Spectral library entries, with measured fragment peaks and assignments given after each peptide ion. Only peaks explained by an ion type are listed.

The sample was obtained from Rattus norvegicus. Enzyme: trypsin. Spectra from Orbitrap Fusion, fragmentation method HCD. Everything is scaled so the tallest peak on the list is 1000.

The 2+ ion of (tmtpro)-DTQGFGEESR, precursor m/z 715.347
120.081,88 [immonium F]  158.092,112 [y1-NH3+]  175.119,306 [y1+]  187.071,86 [internal-GE]  245.125,107 [y2-NH3+]  262.151,713 [y2+]
305.214,50 [tag ion]  391.194,224 [y3+]  420.241,350 [b1+]  521.289,101 [b2+]  577.258,62 [y5+]  649.348,143 [b3+]
706.369,188 [b4+]  724.325,66 [y6+]  764.321,63 [y7-NH3+]  781.347,145 [y7+]  853.437,115 [b5+]  909.406,66 [y8+]
910.458,62 [b6+]  1010.453,1000 [y9+]  1039.502,90 [b7+]  1168.543,73 [b8+]
Chance of being right: 99%

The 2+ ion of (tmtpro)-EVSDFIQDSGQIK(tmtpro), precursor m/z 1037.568
120.081,115 [immonium F]  305.215,380 [tag ion]  406.263,135 [a1+]  434.257,820 [b1+]  451.320,1000 [y1+]  505.330,103 [a2+]
533.325,217 [b2+]  564.404,208 [y2+]  620.358,111 [b3+]  735.384,477 [b4+]  749.483,144 [y4+]  836.515,248 [y5+]
882.453,335 [b5+]  951.540,102 [y6+]  995.537,122 [b6+]  1062.575,69 [y7-NH3+]  1079.598,97 [y7+]  1123.591,50 [b7+]
1124.596,60 [b7+ isotope]  1238.619,96 [b8+]
Chance of being right: 99%

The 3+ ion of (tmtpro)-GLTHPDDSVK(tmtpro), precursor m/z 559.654
185.092,97 [internal-PD-CO]  213.087,176 [internal-PD]  305.215,171 [tag ion]  328.114,348 [internal-PDD]  357.217,91 [b4++]  362.236,220 [b1+]
415.146,179 [internal-PDDS]  447.325,106 [a2+]  451.320,1000 [y1+]  475.320,458 [b2+]  548.373,165 [a3+]  550.388,204 [y2+]
576.367,822 [b3+]  637.420,272 [y3+]  685.431,202 [a4+]  713.426,254 [b4+]  752.446,182 [y4+]  867.473,192 [y5+]
964.526,158 [y6+]
Chance of being right: 99%

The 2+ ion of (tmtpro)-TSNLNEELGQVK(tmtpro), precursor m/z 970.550
305.215,321 [tag ion]  378.267,72 [a1+]  406.262,317 [b1+]  451.320,1000 [y1+]  493.294,136 [b2+]  550.388,411 [y2+]
579.342,107 [a3+]  607.337,390 [b3+]  678.447,93 [y3+]  692.426,147 [a4+]  720.421,290 [b4+]  735.469,477 [y4+]
834.464,257 [b5+]  848.552,285 [y5+]  935.510,58 [a6+]  959.585,62 [y6-H2O+]  961.546,89 [precursor-H2O++]  962.039,157 [precursor-NH3++]
963.507,250 [b6+]  977.595,155 [y6+]  1064.553,97 [a7+]  1092.549,466 [b7+]  1106.636,99 [y7+]  1205.635,189 [b8+]
1220.683,88 [y8+]  1262.656,134 [b9+]  1390.713,153 [b10+]  1489.783,91 [b11+]
Chance of being right: 99%

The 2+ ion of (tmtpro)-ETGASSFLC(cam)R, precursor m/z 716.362
120.081,250 [immonium F]  175.119,1000 [y1+]  305.214,923 [tag ion]  318.123,354 [y2-NH3+]  431.207,176 [y3-NH3+]  434.257,296 [b1+]
535.304,140 [b2+]  592.326,132 [b3+]  682.333,124 [y5+]  819.416,174 [b6-H2O+]  837.426,215 [b6+]  984.492,182 [b7+]
998.471,494 [y9+]
Chance of being right: 99%

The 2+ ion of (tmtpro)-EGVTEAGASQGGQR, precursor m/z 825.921
175.119,522 [y1+]  305.214,223 [tag ion]  400.194,212 [y4-NH3+]  406.262,230 [a1+]  417.220,233 [y4+]  434.257,672 [b1+]
491.278,362 [b2+]  562.352,293 [a3+]  590.346,423 [b3+]  632.311,181 [y6+]  691.394,179 [b4+]  760.369,337 [y8+]
816.916,277 [precursor-H2O++]  820.437,445 [b5+]  831.406,671 [y9+]  891.473,181 [b6+]  948.495,239 [b7+]  960.448,237 [y10+]
1019.533,168 [b8+]  1061.496,494 [y11+]  1160.566,136 [y12+]  1217.586,1000 [y13+]
Chance of being right: 99%